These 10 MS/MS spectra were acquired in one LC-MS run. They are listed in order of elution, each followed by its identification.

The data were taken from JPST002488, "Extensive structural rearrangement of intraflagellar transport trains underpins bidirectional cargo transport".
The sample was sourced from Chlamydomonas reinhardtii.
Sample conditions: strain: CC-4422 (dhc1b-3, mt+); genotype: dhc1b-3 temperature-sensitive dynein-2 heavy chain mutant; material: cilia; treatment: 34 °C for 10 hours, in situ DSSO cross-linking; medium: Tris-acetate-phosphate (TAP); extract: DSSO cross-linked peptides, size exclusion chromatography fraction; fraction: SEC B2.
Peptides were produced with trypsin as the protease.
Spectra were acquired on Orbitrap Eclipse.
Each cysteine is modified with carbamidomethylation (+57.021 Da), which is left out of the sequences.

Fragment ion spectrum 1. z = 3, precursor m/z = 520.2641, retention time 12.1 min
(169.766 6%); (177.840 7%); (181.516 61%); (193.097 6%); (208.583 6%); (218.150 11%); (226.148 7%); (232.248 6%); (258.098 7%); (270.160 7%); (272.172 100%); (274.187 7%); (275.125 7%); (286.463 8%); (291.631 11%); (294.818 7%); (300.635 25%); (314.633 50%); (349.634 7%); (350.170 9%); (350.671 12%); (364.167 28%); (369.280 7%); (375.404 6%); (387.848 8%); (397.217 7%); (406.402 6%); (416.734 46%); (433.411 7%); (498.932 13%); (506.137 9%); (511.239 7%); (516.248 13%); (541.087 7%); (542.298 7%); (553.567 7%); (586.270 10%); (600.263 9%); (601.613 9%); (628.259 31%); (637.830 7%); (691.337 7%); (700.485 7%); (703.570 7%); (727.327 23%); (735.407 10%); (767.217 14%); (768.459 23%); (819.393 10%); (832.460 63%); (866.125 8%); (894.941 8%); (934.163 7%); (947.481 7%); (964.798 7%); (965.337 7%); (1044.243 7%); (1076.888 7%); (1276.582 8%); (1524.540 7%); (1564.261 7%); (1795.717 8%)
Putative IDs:
- HHDTHVPSM[+15.9949]LAVAK, 90%
PTMs: oxidation on M9; Formula: C67H107N21O20S; Intensity explained: 39%
Fragment ions: 218.150 y2; 735.407 y7; 832.460 y8; 416.734 y8^2; 275.125 b2; 628.259 b5; 314.633 b5^2; 727.327 b6; 364.167 b6^2; 586.270 b10^2; 768.459 y8-CH4SO; 600.263 a5; 498.932 p-CH4SO^3; 516.248 int. PSM[+15.9949]LA

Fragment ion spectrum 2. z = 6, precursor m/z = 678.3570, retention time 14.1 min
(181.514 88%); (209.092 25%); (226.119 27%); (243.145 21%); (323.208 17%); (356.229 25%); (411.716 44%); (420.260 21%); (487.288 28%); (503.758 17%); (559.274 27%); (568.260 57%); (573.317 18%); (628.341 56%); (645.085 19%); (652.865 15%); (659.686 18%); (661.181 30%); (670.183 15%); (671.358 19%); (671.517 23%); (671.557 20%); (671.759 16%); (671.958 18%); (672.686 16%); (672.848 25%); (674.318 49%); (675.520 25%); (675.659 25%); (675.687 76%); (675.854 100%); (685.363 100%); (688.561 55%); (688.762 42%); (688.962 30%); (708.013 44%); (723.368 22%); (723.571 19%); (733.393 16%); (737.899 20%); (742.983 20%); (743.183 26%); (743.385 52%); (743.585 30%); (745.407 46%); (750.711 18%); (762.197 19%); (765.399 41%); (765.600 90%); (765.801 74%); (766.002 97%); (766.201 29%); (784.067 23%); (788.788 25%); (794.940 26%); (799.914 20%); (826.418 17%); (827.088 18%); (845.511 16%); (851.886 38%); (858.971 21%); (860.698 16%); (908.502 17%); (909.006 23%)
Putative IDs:
- NKLVRPHQIMSGQVQVKPPPKPEEPDEPSHGPASPTR, 90%
PTMs: none; Formula: C177H286N54O54S; Intensity explained: 47%
Fragment ions: 628.341 y6; 685.363 y7; 411.716 y8^2; 503.758 y10^2; 674.318 y13^2; 851.886 y16^2; 568.260 y16^3; 675.659 y19^3; 708.013 y20^3; 750.711 y21^3; 826.418 y23^3; 243.145 b2; 356.229 b3; 845.511 b7; 487.288 b8^2; 652.865 b11^2; 745.407 b13^2; 794.940 b14^2; 858.971 b15^2; 908.502 b16^2; 559.274 y11-H2O^2; 226.119 b2-NH3; 675.520 p-NH3^6; 323.208 int. KPP; 420.260 int. KPPP; 675.687 p-NH3^6+i; 675.854 p-NH3^6+2i; 909.006 b16^2+i

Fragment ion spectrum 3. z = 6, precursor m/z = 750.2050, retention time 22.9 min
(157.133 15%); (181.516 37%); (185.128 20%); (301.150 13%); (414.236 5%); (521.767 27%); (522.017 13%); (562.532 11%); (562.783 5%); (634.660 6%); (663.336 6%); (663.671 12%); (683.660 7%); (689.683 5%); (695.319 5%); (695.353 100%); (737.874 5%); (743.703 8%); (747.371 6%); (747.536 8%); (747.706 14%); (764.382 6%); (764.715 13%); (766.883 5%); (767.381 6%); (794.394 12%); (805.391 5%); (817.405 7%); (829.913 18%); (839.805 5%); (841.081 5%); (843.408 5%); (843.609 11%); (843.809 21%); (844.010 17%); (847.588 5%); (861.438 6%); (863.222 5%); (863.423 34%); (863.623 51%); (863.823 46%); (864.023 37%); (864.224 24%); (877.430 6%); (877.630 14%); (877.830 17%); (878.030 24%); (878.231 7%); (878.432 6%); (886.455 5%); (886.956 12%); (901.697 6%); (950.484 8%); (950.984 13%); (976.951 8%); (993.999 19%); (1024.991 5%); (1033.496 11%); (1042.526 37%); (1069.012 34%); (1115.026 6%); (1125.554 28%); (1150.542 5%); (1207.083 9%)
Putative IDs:
- LAVNCHTVCDEELRPLGTALYPSGALANHSCRPSTVQVFR, 90%
PTMs: only the fixed ones; Formula: C192H307N59O60S3; Intensity explained: 38%
Fragment ions: 794.394 y13^2; 829.913 y14^2; 886.455 y15^2; 950.484 y17^2; 993.999 y18^2; 1042.526 y19^2; 695.353 y19^3; 185.128 b2; 1033.496 b18^2; 1069.012 b19^2; 1125.554 b20^2; 1207.083 b21^2; 877.430 b8-H2O; 157.133 a2; 747.371 p-NH3^6; 747.536 p-NH3^6+i; 747.706 p-NH3^6+2i; 950.984 y17^2+i

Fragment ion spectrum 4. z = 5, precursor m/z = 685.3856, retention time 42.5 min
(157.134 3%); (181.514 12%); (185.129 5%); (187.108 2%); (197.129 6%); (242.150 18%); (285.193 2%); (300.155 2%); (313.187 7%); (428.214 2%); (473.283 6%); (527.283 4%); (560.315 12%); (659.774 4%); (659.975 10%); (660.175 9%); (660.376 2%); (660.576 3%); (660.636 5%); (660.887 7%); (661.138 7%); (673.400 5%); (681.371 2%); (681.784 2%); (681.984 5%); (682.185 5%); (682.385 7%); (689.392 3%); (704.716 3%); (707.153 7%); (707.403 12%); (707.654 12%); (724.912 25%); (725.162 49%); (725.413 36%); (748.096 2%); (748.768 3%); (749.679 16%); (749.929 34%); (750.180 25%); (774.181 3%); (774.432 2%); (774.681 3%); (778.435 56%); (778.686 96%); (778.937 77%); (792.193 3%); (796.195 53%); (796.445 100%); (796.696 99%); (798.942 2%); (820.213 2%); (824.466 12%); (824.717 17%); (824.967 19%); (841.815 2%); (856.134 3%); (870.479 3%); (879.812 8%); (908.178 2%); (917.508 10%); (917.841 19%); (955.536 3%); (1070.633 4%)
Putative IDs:
- GALADVAADVAARPPRVPGLSRPDAAAALLSGQLR, 90%
PTMs: none; Formula: C148H252N48O45; Intensity explained: 15%
Fragment ions: 473.283 y4; 560.315 y5; 673.400 y6; 1070.633 y11; 748.096 y22^3; 659.774 y33^5; 242.150 b3; 313.187 b4; 428.214 b5; 527.283 b6; 856.134 b27^3; 879.812 b28^3; 917.508 b29^3; 285.193 a4; 681.784 p-H2O^5; 681.984 p-NH3^5; 659.975 y33^5+i; 660.175 y33^5+2i; 660.376 y33^5+3i; 682.185 p-NH3^5+i; 682.385 p-NH3^5+2i; 917.841 b29^3+i

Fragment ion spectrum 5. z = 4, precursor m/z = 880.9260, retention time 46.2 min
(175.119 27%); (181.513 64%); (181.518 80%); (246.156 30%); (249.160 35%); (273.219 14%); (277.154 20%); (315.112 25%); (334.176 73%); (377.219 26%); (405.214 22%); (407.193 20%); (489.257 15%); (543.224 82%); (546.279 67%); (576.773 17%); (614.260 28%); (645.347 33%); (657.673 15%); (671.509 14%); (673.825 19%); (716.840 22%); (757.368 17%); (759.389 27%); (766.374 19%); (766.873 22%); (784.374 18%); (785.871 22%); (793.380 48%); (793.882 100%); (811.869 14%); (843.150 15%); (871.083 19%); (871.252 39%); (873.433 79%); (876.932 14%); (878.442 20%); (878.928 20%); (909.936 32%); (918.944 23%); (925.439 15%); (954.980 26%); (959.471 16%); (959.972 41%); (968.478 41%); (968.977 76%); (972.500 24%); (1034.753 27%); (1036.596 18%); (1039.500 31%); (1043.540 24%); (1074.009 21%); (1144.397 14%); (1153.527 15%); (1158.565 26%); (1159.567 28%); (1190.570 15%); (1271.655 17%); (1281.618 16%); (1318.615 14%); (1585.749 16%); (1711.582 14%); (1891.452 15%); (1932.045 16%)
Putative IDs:
- YLGAPPPDPVRGDADLDSVPGCLDAVNNVGGWAR, 90%
PTMs: only the fixed ones; Formula: C153H234N44O50S; Intensity explained: 55%
Fragment ions: 175.119 y1; 246.156 y2; 489.257 y4; 546.279 y5; 645.347 y6; 759.389 y7; 873.433 y8; 972.500 y9; 1043.540 y10; 1158.565 y11; 1271.655 y12; 1585.749 y15; 793.380 y15^2; 1039.500 y30^3; 277.154 b2; 334.176 b3; 405.214 b4; 918.944 b18^2; 968.478 b19^2; 784.374 y15-H2O^2; 909.936 b18-H2O^2; 959.471 b19-H2O^2; 249.160 a2; 377.219 a4; 315.112 int. PGC; 407.193 int. PPPD; 543.224 int. PGCLD; 614.260 int. PGCLDA; 968.977 b19^2+i; 1159.567 y11+i

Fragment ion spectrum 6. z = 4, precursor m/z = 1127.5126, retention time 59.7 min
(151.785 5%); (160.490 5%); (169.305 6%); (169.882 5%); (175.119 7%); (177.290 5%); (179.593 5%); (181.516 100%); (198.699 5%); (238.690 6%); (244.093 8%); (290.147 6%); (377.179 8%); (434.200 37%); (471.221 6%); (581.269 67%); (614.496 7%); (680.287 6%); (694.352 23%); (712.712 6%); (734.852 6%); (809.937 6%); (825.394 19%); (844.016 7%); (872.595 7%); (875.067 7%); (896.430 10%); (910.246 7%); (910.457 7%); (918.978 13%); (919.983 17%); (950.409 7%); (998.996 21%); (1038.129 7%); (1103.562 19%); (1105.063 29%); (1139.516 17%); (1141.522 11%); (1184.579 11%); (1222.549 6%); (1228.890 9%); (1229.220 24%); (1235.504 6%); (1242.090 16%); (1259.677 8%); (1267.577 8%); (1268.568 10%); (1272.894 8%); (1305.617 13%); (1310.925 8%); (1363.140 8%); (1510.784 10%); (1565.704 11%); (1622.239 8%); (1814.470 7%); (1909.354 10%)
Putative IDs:
- AREGVMEFLLINHPLDCPICDQGGECDLQDQAMIFGSDR, 90%
PTMs: only the fixed ones; Formula: C189H296N54O64S5; Intensity explained: 34%
Fragment ions: 175.119 y1; 290.147 y2; 377.179 y3; 434.200 y4; 581.269 y5; 694.352 y6; 825.394 y7; 896.430 y8; 1139.516 y10; 1267.577 y11; 1259.677 b11; 1510.784 b13; 1103.562 b19^2; 244.093 int. GGE

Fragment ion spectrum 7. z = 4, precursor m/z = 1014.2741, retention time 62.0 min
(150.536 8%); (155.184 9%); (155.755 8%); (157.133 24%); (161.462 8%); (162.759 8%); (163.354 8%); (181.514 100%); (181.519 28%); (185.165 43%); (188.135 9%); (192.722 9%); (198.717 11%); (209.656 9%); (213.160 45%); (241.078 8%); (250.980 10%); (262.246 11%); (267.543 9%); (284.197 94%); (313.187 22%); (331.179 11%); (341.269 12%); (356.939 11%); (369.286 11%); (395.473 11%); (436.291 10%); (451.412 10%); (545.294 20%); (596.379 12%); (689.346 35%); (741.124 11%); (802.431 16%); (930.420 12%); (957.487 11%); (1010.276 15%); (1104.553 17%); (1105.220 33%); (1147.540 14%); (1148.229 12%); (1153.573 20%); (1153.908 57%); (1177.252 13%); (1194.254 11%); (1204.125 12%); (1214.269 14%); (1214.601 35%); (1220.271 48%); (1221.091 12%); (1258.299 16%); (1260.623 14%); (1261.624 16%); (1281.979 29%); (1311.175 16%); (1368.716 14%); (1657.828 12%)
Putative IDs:
- LVAIQAFGDFCVLATKGENPGEHILILCNAIGSPVDSK, 90%
PTMs: only the fixed ones; Formula: C180H289N47O55S2; Intensity explained: 39%
Fragment ions: 545.294 y5; 689.346 y7; 802.431 y8; 1147.540 y11; 1260.623 y12; 1104.553 y31^3; 1153.573 y32^3; 1177.252 y33^3; 213.160 b2; 284.197 b3; 596.379 b6; 185.165 a2; 313.187 int. AIQ; 1153.908 y32^3+i; 1261.624 y12+i

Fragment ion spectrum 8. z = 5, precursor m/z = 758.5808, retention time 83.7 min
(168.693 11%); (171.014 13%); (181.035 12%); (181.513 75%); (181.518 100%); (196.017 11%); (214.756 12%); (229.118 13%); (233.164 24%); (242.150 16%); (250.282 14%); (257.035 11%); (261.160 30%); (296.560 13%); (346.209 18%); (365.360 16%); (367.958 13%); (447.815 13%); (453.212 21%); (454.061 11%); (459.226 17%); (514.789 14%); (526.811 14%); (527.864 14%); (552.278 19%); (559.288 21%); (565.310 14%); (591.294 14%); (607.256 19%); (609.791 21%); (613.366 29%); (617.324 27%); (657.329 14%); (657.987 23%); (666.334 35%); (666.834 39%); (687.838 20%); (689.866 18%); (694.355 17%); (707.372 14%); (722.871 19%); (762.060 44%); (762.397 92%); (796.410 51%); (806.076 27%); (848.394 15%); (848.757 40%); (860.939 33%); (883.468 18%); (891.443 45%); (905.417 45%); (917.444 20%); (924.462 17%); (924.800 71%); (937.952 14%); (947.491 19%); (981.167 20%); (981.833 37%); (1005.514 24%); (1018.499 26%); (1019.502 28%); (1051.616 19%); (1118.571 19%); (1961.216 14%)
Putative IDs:
- LFGECLQGLVQEMPRDPVQFIIDSVHYGVDQAK, 99%
PTMs: only the fixed ones; Formula: C169H262N44O51S2; Intensity explained: 46%
Fragment ions: 346.209 y3; 617.324 y6; 917.444 y8; 459.226 y8^2; 552.278 y10^2; 609.791 y11^2; 666.334 y12^2; 722.871 y13^2; 796.410 y14^2; 762.060 y20^3; 848.757 y22^3; 891.443 y23^3; 924.462 y24^3; 981.167 y26^3; 261.160 b2; 607.256 b5; 848.394 b7; 905.417 b8; 1018.499 b9; 657.329 y12-H2O^2; 233.164 a2; 565.310 int. PRDPV; 666.834 y12^2+i; 762.397 y20^3+i; 1019.502 b9+i

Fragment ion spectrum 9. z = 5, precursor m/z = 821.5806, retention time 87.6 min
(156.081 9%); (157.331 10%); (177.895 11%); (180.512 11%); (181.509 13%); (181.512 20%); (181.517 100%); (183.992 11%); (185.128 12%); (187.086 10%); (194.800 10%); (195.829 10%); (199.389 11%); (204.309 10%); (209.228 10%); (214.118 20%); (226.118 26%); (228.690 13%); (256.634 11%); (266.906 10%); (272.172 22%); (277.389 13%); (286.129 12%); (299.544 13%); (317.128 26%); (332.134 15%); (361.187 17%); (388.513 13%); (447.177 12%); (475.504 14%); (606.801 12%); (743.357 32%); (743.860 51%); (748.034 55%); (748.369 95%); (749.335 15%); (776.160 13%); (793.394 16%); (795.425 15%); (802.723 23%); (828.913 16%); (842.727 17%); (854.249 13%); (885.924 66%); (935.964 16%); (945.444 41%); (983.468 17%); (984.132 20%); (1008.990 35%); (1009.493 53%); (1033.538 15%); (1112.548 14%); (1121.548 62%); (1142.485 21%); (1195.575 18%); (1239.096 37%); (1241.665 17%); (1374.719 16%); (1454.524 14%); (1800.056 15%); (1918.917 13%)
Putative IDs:
- VNFMDGVESYIQNMAYPQFVDAVCLTGMTIYHHPR, 90%
PTMs: only the fixed ones; Formula: C183H271N47O53S4; Intensity explained: 44%
Fragment ions: 272.172 y2; 606.801 y10^2; 743.357 y12^2; 885.924 y15^2; 1008.990 y17^2; 1121.548 y19^2; 748.034 y19^3; 214.118 b2; 361.187 b3; 1142.485 b10; 1195.575 y10-NH3; 1112.548 y19-H2O^2; 317.128 int. NMA; 743.860 y12^2+i; 748.369 y19^3+i; 1009.493 y17^2+i

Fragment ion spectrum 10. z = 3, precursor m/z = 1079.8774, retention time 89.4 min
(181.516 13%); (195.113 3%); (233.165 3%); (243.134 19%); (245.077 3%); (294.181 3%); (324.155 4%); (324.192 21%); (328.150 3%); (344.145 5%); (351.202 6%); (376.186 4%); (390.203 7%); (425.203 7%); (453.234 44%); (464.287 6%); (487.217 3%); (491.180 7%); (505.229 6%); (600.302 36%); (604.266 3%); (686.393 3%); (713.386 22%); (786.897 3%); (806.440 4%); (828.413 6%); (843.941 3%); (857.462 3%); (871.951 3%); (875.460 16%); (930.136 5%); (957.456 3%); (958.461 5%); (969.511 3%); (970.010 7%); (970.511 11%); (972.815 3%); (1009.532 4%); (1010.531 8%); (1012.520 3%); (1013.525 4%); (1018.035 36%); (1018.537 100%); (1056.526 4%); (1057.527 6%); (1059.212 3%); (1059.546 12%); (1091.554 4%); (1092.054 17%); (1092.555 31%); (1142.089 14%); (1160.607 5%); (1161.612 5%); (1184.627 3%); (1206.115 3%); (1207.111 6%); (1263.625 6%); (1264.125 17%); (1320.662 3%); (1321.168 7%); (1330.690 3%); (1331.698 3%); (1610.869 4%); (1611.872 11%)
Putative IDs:
- [-17.0265]-QVLEFIDEVM[+15.9949]PPETPLAFGLHPNAEIGFK, 99%
PTMs: cyclisation to pyroglutamate on the N-terminus and oxidation on M10; Formula: C151H225N33O44S; Intensity explained: 44%
Fragment ions: 294.181 y2; 351.202 y3; 464.287 y4; 875.460 y8; 1012.520 y9; 1610.869 y15; 969.511 y18^2; 1018.035 y19^2; 1091.554 y20^2; 324.192 b3; 453.234 b4; 600.302 b5; 713.386 b6; 828.413 b7; 957.456 b8; 1056.526 b9; 324.155 int. PPE; 328.150 int. PET; 344.145 int. DEV; 376.186 int. FID; 390.203 int. LEF; 425.203 int. PPET; 491.180 int. DEVM[+15.9949]; 505.229 int. EFID; 970.010 y18^2+i; 970.511 y18^2+2i